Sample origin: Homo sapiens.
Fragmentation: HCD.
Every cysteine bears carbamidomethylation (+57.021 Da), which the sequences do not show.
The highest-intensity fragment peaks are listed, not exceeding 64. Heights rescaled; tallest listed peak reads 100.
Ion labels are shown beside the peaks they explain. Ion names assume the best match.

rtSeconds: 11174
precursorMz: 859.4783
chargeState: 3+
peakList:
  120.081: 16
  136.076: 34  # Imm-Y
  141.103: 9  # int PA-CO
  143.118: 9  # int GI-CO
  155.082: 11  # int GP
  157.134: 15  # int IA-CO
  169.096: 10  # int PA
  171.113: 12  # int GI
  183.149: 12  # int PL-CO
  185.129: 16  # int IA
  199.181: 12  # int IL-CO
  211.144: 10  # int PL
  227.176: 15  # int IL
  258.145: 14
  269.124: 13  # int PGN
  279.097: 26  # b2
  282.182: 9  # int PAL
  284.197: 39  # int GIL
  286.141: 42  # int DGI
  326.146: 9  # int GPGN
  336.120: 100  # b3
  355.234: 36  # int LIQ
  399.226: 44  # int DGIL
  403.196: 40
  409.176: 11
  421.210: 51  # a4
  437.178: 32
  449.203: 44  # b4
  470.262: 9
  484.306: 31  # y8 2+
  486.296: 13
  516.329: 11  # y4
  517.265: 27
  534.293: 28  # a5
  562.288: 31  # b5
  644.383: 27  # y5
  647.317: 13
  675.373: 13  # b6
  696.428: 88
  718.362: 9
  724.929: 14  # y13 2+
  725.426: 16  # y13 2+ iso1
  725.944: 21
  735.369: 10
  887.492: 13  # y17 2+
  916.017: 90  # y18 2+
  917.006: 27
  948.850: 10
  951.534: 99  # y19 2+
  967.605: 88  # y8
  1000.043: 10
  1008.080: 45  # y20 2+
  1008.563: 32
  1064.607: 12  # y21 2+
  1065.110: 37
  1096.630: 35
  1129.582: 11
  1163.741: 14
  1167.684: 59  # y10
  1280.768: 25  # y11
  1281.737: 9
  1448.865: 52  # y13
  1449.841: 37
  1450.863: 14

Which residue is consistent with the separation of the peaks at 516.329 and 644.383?
Spacing 128.054 -> glutamine (Q), residue mass 128.059.

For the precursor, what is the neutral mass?
It is 2575.413 Da, since (m/z − 1.00728) × 3 gives that value.

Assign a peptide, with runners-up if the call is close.
YDGILIAGGPGNPALAEPLIQNVRK
Confidence: almost certain, 99%

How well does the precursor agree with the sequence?
Calc. m/z 859.4780, error +0.3 ppm.

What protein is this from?
Carbamoyl-phosphate synthase [ammonia], mitochondrial (CPS1, P31327), residues 256 to 280.